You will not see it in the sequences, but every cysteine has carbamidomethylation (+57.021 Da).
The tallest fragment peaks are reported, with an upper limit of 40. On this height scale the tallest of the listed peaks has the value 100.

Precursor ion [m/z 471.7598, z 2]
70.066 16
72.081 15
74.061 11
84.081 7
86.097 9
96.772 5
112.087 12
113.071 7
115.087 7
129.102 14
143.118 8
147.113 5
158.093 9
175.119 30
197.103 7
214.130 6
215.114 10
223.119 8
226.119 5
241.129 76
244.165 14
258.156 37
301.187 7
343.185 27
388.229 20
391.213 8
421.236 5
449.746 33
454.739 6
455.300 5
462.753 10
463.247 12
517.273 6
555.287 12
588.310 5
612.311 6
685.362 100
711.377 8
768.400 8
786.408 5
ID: TRPAEGVGR
Estimated confidence: near certain
Close rivals: none
Modifications: none
Molecular formula: C38H67N15O13
Matched intensity: 73%
Cleavages seen: 8 of 8
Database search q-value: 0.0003
Residues whose order the peaks leave open: none
Fragment annotation: 175.119 (y_1), 388.229 (y_4), 517.273 (y_5), 588.310 (y_6), 685.362 (y_7), 343.185 (y_7^2), 421.236 (y_8^2), 258.156 (b_2), 555.287 (b_5), 612.311 (b_6), 711.377 (b_7), 768.400 (b_8), 158.093 (y_1-NH3), 214.130 (y_2-H2O), 215.114 (y_2-NH3), 241.129 (b_2-NH3), 74.061 (a_1), 462.753 (parent-H2O^2), 463.247 (parent-NH3^2), 70.066 (imm P), 72.081 (imm V), 112.087 (imm R-NH3)

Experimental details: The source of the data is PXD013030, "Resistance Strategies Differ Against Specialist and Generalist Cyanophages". Proteins extracted in 2% SDC with sonication, reduced, alkylated and digested twice with trypsin, desalted on C18 tips; label-free reverse-phase nanoLC (180 min gradient) on a Q Exactive Plus, positive mode, top-10 HCD. For digestion, trypsin was used. Fragmentation used: HCD.